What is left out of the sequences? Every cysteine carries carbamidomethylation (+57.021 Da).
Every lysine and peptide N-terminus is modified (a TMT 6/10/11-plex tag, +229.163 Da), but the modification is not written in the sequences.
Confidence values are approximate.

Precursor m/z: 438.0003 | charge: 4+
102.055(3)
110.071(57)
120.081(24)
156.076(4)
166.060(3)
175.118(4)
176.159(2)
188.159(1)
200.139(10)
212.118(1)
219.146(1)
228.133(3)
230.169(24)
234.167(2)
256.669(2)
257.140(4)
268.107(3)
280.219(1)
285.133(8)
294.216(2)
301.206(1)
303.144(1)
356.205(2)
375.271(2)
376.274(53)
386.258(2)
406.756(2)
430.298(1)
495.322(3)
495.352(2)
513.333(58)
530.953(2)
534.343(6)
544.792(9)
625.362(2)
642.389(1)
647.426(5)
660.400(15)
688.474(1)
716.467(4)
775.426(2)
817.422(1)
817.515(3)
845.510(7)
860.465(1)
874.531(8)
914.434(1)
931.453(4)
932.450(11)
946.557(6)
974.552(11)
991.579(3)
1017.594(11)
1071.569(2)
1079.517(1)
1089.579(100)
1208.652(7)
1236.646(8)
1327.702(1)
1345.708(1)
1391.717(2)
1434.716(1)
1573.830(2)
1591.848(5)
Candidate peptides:
#1 KEEEDFHK - high, 99%
Mods: only the fixed ones
Molecular formula: C70[13C]12H128N15[15N]3O23
Intensity explained: 75%
Neutral mass: 1747.972 Da
Explained peaks: y1 (376.274), y2 (513.333), y3 (660.400), y4 (775.426), b1++ (294.216), b2 (716.467), b3 (845.510), b4 (974.552), b5 (1089.579), b6 (1236.646), y2-H2O (495.322), y3-H2O (642.389), b5-H2O (1071.569), a2 (688.474), a3 (817.515), a4 (946.557), a6 (1208.652), int(FH-CO) (257.140), int(FH) (285.133), imm E (102.055), imm H (110.071), imm F (120.081), intact tag (230.169)

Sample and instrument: The biological source of the sample is Nematostella vectensis. Conditions of this sample: material: decellularized mesoglea (extracellular matrix). Digested with trypsin. Note that the instrument was Q Exactive.